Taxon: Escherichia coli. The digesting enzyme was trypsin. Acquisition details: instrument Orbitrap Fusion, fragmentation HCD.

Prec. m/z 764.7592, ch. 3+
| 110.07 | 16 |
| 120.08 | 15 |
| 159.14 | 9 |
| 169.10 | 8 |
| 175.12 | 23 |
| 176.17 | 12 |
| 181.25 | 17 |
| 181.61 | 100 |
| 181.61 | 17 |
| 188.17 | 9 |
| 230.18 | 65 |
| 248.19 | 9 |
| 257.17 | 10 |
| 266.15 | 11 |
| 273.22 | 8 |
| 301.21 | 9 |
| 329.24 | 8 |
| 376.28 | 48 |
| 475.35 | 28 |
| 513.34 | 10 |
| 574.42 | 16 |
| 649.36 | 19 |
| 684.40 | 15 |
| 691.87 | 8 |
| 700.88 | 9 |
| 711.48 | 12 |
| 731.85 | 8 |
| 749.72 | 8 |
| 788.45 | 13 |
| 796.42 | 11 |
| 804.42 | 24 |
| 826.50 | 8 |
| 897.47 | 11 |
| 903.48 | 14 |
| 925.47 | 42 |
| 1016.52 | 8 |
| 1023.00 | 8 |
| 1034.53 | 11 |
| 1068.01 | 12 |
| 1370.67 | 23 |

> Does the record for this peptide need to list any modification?
Yes (a TMT 6/10/11-plex tag on the N-terminus and a TMT 6/10/11-plex tag on K16).

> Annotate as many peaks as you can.
110.07 Imm-H; 120.08 Imm-F; 273.22 a(1); 301.21 b(1); 376.28 y(1); 475.35 y(2); 574.42 y(3); 649.36 b(4); 684.40 y(10)^2+; 711.48 y(4); 796.42 b(5); 826.50 y(5); 897.47 a(6); 925.47 b(6)

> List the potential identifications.
[TMT6plex]-AYGQFEPPALYDHVVK[TMT6plex] [very strong, 99%]